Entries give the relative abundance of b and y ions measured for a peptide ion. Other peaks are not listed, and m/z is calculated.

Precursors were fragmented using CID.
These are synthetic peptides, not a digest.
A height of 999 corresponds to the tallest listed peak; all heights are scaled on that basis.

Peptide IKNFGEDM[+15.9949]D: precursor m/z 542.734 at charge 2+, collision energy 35
242.186, 100 (b2)
281.080, 80 (y2)
356.229, 80 (b3)
396.107, 300 (y3)
402.698, 20 (b7 2+)
476.216, 370 (b8 2+)
486.192, 999 (y8 2+)
503.298, 230 (b4)
525.150, 539 (y4)
560.319, 70 (b5)
582.171, 200 (y5)
689.362, 340 (b6)
729.240, 140 (y6)
804.389, 130 (b7)
843.283, 340 (y7)
951.424, 20 (b8)
971.378, 100 (y8)

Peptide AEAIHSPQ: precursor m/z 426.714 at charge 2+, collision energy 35
147.076, 40 (y1)
201.087, 460 (b2)
234.614, 10 (y4 2+)
244.129, 60 (y2)
272.124, 120 (b3)
326.674, 170 (y6 2+)
331.161, 130 (y3)
353.680, 20 (b7 2+)
385.208, 60 (b4)
391.196, 70 (y7 2+)
468.220, 130 (y4)
522.267, 110 (b5)
581.304, 150 (y5)
609.299, 60 (b6)
652.341, 999 (y6)
706.352, 70 (b7)
781.384, 10 (y7)

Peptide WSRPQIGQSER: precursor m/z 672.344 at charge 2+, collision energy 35
274.119, 30 (b2)
288.640, 10 (y5 2+)
304.162, 20 (y2)
328.169, 30 (b5 2+)
345.182, 30 (y6 2+)
384.711, 30 (b6 2+)
391.194, 40 (y3)
409.212, 10 (y7 2+)
413.222, 60 (b7 2+)
430.220, 290 (b3)
457.738, 40 (y8 2+)
477.251, 30 (b8 2+)
519.252, 20 (y4)
520.767, 20 (b9 2+)
527.273, 90 (b4)
535.789, 100 (y9 2+)
576.274, 180 (y5)
579.305, 60 (y10 2+)
585.289, 30 (b10 2+)
655.331, 440 (b5)
689.358, 70 (y6)
768.415, 100 (b6)
817.416, 20 (y7)
825.437, 30 (b7)
914.469, 999 (y8)
953.495, 130 (b8)
1040.527, 50 (b9)
1157.602, 20 (y10)
1169.570, 370 (b10)

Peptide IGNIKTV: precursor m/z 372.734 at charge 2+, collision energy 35
118.086, 67 (y1)
171.113, 378 (b2)
219.134, 175 (y2)
285.156, 270 (b3)
287.682, 81 (y5 2+)
314.195, 95 (b6 2+)
316.192, 27 (y6 2+)
347.229, 338 (y3)
398.240, 203 (b4)
460.313, 216 (y4)
526.335, 122 (b5)
574.356, 891 (y5)
627.382, 310 (b6)
631.377, 999 (y6)

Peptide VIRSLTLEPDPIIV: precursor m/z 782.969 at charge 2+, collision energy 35
369.261, 20 (b3)
441.307, 90 (y4)
456.293, 10 (b4)
562.819, 10 (b10 2+)
569.377, 50 (b5)
611.346, 50 (b11 2+)
653.387, 380 (y6)
667.888, 529 (b12 2+)
670.425, 120 (b6)
676.893, 20 (y12 2+)
724.430, 999 (b13 2+)
895.513, 30 (y8)
912.551, 430 (b8)
996.561, 30 (y9)
1124.631, 200 (b10)
1196.677, 20 (y11)
1221.684, 10 (b11)
1334.768, 180 (b12)

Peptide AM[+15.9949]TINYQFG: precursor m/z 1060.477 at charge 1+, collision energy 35
351.166, 30 (y3)
433.212, 20 (b4)
514.230, 30 (y4)
547.254, 120 (b5)
628.273, 240 (y5)
710.318, 509 (b6)
741.357, 80 (y6)
838.376, 719 (b7)
842.404, 140 (y7)
985.445, 999 (b8)
989.440, 20 (y8)

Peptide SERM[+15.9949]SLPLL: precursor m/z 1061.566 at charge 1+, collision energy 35
342.239, 93 (y3)
373.183, 186 (b3)
455.323, 40 (y4)
520.218, 93 (b4)
542.355, 13 (y5)
607.250, 146 (b5)
689.390, 40 (y6)
720.334, 360 (b6)
817.387, 67 (b7)
845.491, 999 (y7)
930.471, 613 (b8)
974.534, 53 (y8)

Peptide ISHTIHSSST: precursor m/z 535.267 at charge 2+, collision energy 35
201.123, 30 (b2)
207.098, 60 (y2)
276.661, 30 (b5 2+)
294.130, 20 (y3)
338.182, 60 (b3)
345.190, 110 (b6 2+)
366.680, 70 (y7 2+)
381.162, 60 (y4)
388.706, 70 (b7 2+)
432.222, 250 (b8 2+)
435.209, 999 (y8 2+)
439.230, 120 (b4)
475.738, 679 (b9 2+)
478.725, 470 (y9 2+)
552.314, 100 (b5)
631.305, 200 (y6)
689.373, 320 (b6)
732.352, 230 (y7)
776.405, 90 (b7)
863.437, 100 (b8)
869.411, 100 (y8)
950.469, 50 (b9)
956.443, 30 (y9)

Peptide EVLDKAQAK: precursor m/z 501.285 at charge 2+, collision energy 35
147.113, 40 (y1)
218.150, 100 (y2)
229.118, 390 (b2)
328.684, 40 (b6 2+)
330.687, 80 (y6 2+)
342.202, 30 (b3)
346.208, 60 (y3)
387.229, 999 (y7 2+)
417.246, 509 (y4)
428.232, 90 (b8 2+)
436.764, 370 (y8 2+)
457.229, 200 (b4)
545.341, 619 (y5)
656.361, 30 (b6)
660.367, 480 (y6)
773.452, 919 (y7)
784.420, 60 (b7)
855.457, 60 (b8)
872.520, 20 (y8)

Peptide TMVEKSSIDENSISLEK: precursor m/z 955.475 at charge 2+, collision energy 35
332.164, 80 (b3)
389.239, 46 (y3)
460.240, 23 (y8 2+)
461.206, 161 (b4)
476.271, 230 (y4)
560.763, 11 (b10 2+)
589.301, 115 (b5)
661.301, 46 (b12 2+)
676.333, 333 (b6)
717.843, 23 (b13 2+)
725.375, 57 (y13 2+)
763.365, 46 (b7)
789.896, 138 (y14 2+)
790.430, 287 (y7)
817.901, 57 (b15 2+)
839.431, 195 (y15 2+)
876.450, 207 (b8)
882.422, 23 (b16 2+)
919.473, 574 (y8)
991.477, 230 (b9)
1034.500, 609 (y9)
1120.519, 69 (b10)
1147.584, 184 (y10)
1234.562, 448 (b11)
1321.594, 999 (b12)
1434.678, 207 (b13)
1449.743, 276 (y13)
1521.710, 11 (b14)
1578.786, 57 (y14)
1634.794, 34 (b15)
1677.854, 11 (y15)
1763.837, 34 (b16)

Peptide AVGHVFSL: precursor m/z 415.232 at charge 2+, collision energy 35
132.102, 320 (y1)
171.113, 210 (b2)
219.134, 649 (y2)
349.685, 170 (b7 2+)
365.193, 70 (b4)
366.202, 110 (y3)
379.713, 60 (y7 2+)
464.262, 140 (b5)
465.271, 70 (y4)
611.330, 899 (b6)
659.351, 839 (y6)
698.362, 999 (b7)
758.420, 20 (y7)

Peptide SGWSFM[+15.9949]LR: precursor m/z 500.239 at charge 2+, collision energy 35
175.119, 40 (y1)
288.203, 100 (y2)
331.140, 410 (b3)
418.172, 170 (b4)
428.213, 879 (y6 2+)
435.238, 130 (y3)
456.723, 40 (y7 2+)
565.241, 30 (b5)
582.307, 360 (y4)
669.339, 999 (y5)
712.276, 50 (b6)
825.360, 50 (b7)
855.418, 60 (y6)

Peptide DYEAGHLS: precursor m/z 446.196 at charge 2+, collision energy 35
219.134, 20 (y2)
279.098, 500 (b2)
356.193, 30 (y3)
388.682, 30 (y7 2+)
393.674, 110 (b7 2+)
408.140, 300 (b3)
413.214, 290 (y4)
479.177, 160 (b4)
484.251, 629 (y5)
536.199, 20 (b5)
613.294, 999 (y6)
673.258, 20 (b6)
786.342, 60 (b7)